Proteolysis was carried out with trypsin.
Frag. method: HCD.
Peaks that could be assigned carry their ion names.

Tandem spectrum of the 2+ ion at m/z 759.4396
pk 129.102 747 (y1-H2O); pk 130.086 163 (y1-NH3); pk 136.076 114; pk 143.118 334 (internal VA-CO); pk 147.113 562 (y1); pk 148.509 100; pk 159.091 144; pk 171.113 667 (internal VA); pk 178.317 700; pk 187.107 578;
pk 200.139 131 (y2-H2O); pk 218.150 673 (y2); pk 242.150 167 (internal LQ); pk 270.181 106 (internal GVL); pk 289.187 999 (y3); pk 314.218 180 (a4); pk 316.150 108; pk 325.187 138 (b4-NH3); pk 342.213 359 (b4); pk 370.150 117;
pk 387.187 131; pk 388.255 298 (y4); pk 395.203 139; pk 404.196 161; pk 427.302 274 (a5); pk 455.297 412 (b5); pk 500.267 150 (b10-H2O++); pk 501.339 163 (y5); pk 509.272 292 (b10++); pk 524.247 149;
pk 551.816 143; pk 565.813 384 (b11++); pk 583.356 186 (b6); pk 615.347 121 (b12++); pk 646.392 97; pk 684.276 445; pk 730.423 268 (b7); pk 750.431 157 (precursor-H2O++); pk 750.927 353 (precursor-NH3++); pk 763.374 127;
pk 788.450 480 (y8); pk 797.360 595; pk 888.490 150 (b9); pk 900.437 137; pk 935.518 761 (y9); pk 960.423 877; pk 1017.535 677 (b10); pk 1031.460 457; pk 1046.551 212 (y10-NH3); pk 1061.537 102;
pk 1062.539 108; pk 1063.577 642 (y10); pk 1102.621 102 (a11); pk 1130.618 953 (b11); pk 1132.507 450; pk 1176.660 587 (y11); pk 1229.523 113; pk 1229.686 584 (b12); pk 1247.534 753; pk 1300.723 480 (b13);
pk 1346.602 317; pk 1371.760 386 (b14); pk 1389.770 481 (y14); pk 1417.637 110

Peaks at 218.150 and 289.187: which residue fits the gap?
Difference 71.037, in line with alanine (A) (residue mass 71.037).

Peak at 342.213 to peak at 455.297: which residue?
That is a gap of 113.084, so it matches leucine or isoleucine (L/I) (residue mass 113.084).

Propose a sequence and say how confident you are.
KGGVLQFGTELVAAK, firm, 99%

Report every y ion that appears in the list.
y1, y2, y3, y4, y5, y8, y9, y10, y11 and y14.

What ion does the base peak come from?
m/z 289.187 = y3; the last 3 residues (AAK), charge 1+.

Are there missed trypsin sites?
After K1; 1 in total.

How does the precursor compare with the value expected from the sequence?
The error is +2.2 ppm, given a calculated m/z of 759.4379.